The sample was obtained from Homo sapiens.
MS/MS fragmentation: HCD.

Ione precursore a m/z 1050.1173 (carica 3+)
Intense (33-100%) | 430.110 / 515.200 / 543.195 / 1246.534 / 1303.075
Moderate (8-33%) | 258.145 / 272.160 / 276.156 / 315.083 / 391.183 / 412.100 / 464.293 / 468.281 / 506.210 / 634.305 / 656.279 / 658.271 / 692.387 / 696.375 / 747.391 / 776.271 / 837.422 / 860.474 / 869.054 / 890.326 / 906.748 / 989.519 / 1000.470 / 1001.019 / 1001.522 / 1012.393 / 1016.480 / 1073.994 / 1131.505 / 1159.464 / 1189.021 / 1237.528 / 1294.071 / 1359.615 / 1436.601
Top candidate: EEGDLLDDDDNEDRGDDQLELIKDDEK, 99%
Mods: none | Cleavages seen: 15 of 26 | Taxon: Homo sapiens | Neutral mass: 3147.330 Da | Order taken from the database: E1-D4, N11-D13, R14-L19, E26-K27
Explained peaks:
y(21)(2+) 1246.53
y(22)(2+) 1303.08
y(20)(2+) 1189.02
y(2) 276.16
y(17)(2+) 1016.48
y(5) 634.31
y(19)(2+) 1131.51
y(21)-18(2+) 1237.53
y(8) 989.52
y(2)-18 258.15
y(14)(2+) 837.42
y(18)(2+) 1073.99
y(6) 747.39
y(7) 860.47
y(23)(2+) 1359.62
y(22)-18(2+) 1294.07
y(3) 391.18
y(4) 506.21